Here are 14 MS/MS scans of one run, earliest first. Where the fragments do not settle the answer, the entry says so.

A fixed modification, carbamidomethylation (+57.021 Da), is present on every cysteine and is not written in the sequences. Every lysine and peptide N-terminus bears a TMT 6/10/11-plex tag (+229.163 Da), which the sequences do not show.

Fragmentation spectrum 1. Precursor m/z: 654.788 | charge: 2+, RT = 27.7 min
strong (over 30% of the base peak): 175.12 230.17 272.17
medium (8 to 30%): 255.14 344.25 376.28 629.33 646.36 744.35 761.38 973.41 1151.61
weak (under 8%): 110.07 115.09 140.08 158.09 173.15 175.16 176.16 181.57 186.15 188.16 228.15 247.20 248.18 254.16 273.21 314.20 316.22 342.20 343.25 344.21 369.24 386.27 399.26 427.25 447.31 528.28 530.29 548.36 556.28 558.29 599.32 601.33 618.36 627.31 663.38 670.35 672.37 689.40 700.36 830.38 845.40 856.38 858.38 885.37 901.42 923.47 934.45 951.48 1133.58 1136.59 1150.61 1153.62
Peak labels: -
Candidate sequences: no reliable match

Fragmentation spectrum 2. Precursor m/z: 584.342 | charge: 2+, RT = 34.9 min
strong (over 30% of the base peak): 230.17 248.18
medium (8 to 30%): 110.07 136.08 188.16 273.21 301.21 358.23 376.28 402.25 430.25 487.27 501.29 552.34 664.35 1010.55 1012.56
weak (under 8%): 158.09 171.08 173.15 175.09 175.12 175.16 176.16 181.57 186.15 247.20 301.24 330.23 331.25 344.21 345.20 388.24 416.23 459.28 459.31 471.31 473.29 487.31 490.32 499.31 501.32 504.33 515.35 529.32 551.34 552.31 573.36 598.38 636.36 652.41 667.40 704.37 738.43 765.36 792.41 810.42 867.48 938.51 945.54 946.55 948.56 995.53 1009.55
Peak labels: -
Candidate sequences: unidentified

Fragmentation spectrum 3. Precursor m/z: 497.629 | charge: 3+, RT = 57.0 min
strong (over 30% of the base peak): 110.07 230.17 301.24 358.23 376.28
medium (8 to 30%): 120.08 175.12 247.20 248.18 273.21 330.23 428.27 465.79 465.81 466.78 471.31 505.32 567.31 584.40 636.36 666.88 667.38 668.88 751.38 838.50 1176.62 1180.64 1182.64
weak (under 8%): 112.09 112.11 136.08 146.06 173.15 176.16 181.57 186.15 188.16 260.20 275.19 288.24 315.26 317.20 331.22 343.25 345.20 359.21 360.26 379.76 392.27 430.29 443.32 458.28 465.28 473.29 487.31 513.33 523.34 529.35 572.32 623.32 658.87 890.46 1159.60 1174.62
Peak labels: imm. R-NH3 (112.09); intact tag (230.17); a1+ (330.23); b1+ (358.23); y1+ (376.28); b5++ (428.27); a2+ (443.32); b2+ (471.31); y2-H2O+ (487.31); y2+ (505.32); b3+ (584.40); y3+ (636.36); y4+ (751.38); b5-NH3+ (838.50); y5-NH3+ (890.46)
Candidate sequences:
1. QIIRDMEK (probable)

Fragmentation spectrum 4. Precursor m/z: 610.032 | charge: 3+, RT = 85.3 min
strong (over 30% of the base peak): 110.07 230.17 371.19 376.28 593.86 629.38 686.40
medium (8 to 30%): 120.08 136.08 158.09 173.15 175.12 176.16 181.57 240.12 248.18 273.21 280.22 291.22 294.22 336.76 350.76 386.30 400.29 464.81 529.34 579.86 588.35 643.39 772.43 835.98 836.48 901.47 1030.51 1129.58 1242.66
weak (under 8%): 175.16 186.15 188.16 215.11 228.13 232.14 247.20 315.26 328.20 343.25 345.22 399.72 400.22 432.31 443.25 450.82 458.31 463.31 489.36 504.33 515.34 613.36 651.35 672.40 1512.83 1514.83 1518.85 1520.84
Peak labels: -
Candidate sequences: not identified

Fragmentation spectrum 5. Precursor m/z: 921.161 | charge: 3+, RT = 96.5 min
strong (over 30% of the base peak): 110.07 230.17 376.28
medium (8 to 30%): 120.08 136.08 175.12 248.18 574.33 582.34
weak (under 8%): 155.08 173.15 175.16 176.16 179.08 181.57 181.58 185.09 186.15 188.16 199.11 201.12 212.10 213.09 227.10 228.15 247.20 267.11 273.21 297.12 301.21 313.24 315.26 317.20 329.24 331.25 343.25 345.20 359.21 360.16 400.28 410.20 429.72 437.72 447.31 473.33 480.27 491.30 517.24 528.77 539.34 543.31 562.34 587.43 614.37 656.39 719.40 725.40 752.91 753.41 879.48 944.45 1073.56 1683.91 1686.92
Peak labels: -
Candidate sequences: unidentified

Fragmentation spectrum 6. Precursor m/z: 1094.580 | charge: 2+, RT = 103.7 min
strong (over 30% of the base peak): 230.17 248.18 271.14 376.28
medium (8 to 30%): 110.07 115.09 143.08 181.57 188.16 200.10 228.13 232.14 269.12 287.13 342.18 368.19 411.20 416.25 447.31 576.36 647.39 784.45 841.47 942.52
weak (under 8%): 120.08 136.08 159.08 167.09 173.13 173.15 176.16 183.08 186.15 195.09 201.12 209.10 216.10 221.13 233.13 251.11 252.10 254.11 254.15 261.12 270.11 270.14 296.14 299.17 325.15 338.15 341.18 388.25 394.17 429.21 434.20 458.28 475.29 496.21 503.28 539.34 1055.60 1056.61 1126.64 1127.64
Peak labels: -
Candidate sequences: no confident match

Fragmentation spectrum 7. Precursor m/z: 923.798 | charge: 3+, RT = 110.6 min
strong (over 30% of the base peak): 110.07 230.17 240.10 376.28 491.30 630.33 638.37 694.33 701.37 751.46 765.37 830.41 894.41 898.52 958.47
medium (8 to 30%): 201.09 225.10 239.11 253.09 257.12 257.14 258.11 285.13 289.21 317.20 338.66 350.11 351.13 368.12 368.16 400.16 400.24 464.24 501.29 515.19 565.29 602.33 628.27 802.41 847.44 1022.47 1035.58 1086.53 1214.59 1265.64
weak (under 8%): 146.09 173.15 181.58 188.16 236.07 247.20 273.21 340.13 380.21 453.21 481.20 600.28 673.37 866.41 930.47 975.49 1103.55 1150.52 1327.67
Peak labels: intact tag (230.17); a1+ (289.21); b1+ (317.20); y1+ (376.28); b14+ (1214.59)
Candidate sequences:
1. SAGGSAGPGGATGGGIGGGDEPGSPAQGK (uncertain)

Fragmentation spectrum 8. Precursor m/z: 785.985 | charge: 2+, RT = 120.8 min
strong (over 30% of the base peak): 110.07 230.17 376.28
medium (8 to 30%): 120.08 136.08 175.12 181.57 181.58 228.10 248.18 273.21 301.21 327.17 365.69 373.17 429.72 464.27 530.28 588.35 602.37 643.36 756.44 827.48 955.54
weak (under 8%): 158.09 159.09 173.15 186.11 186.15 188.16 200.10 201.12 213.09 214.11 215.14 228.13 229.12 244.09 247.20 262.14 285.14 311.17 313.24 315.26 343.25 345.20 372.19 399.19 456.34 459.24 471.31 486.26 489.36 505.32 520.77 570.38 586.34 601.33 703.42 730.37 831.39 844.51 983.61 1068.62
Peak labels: -
Candidate sequences: unassigned

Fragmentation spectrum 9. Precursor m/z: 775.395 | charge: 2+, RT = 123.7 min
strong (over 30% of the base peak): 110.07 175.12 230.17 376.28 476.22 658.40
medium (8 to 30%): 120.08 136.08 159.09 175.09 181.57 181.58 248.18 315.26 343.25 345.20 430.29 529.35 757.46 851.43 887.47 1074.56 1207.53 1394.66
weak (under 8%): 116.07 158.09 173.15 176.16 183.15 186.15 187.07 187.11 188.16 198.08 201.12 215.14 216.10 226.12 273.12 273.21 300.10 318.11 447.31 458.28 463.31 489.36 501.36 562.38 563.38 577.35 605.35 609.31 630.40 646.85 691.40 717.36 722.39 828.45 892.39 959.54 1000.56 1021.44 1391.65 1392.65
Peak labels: -
Candidate sequences: none found

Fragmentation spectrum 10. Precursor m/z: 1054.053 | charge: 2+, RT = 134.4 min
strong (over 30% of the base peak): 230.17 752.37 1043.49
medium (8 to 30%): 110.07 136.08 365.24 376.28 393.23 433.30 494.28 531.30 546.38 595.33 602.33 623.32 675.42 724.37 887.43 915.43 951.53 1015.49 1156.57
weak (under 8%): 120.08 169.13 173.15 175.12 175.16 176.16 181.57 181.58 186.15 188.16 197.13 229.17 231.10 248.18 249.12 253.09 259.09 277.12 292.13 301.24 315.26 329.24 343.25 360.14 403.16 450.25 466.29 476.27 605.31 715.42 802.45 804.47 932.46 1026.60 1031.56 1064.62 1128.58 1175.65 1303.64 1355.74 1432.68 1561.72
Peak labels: -
Candidate sequences: unidentified

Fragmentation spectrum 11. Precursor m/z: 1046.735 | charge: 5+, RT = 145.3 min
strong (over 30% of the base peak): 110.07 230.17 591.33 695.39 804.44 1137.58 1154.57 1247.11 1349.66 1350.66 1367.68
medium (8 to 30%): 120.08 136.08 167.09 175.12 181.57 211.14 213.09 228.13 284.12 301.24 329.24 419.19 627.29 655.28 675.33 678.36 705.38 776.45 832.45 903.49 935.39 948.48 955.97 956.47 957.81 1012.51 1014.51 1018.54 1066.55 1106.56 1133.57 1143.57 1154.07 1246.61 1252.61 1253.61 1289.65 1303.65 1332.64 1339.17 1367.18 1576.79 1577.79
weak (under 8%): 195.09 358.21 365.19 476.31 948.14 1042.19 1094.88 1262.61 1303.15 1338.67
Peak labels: -
Candidate sequences: unknown

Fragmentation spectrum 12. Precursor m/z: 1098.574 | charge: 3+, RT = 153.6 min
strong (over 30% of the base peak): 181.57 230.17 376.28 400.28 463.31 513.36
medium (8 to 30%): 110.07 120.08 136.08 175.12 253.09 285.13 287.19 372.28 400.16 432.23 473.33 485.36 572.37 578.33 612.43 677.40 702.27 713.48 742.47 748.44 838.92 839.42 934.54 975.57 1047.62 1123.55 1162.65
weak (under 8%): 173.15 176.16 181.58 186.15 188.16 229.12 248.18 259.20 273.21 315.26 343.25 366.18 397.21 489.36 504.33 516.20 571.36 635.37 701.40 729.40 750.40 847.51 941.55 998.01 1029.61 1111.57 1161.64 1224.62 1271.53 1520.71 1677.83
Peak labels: -
Candidate sequences: no peptide assigned

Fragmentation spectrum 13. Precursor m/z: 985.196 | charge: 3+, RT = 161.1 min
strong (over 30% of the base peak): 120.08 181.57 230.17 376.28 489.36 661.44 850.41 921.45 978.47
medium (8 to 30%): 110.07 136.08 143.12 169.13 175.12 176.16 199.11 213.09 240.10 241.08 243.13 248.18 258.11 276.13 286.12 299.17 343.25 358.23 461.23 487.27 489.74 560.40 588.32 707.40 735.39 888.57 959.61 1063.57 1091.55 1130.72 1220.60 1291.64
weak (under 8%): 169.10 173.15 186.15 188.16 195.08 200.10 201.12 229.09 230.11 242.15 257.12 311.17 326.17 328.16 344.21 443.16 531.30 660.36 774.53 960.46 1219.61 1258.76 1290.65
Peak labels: -
Candidate sequences: unidentified

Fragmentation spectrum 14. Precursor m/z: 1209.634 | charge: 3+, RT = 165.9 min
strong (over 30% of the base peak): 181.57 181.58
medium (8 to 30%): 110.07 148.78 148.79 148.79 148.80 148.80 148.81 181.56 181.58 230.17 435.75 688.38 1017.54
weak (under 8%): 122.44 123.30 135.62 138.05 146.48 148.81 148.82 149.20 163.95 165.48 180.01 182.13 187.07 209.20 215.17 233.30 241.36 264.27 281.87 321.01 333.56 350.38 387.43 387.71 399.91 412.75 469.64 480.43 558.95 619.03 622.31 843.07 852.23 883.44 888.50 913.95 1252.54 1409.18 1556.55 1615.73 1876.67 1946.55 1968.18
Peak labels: -
Candidate sequences: unidentified

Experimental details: Taxon: Mus musculus. Conditions of this sample: strain: C57BL/6J background; material: hippocampus; time: postnatal day 20; extract: total proteome (phospho-enrichment flow-through), high-pH reversed-phase fraction; tmt mix: 5 control and 5 Ndr1/2 double knockout hippocampi; fraction: high-pH fraction 4. Enzymatic digestion was performed using trypsin. Instrument: Orbitrap Eclipse; fragmentation: HCD.